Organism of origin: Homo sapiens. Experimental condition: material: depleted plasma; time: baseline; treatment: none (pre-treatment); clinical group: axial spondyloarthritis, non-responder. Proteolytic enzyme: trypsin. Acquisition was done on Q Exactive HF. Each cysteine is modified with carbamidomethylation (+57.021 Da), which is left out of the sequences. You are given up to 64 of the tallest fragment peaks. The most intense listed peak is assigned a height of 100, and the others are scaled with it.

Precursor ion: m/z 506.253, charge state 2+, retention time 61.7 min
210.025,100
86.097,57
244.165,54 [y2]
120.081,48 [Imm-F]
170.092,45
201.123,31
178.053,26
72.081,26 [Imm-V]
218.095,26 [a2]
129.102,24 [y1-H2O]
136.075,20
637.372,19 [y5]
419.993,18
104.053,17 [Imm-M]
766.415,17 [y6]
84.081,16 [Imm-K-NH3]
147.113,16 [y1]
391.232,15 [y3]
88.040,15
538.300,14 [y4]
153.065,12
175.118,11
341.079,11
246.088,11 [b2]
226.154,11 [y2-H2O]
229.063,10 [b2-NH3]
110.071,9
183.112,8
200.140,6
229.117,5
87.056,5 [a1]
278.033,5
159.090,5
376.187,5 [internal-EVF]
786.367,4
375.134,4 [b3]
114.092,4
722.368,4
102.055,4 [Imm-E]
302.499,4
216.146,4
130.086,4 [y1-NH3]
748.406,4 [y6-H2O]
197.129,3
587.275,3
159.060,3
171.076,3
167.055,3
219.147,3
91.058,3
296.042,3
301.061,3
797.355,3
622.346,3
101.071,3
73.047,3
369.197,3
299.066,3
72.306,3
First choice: NMEVFFPK
Confidence: 99%
Modified residues: none
Molecular formula: C48H70N10O12S
Calculated mass: 1010.4895 Da
Matched intensity: 43%
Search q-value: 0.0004
Organism: Homo sapiens
Precursor neutral mass: 1010.491 Da
Stretches of unproven order: N1-M2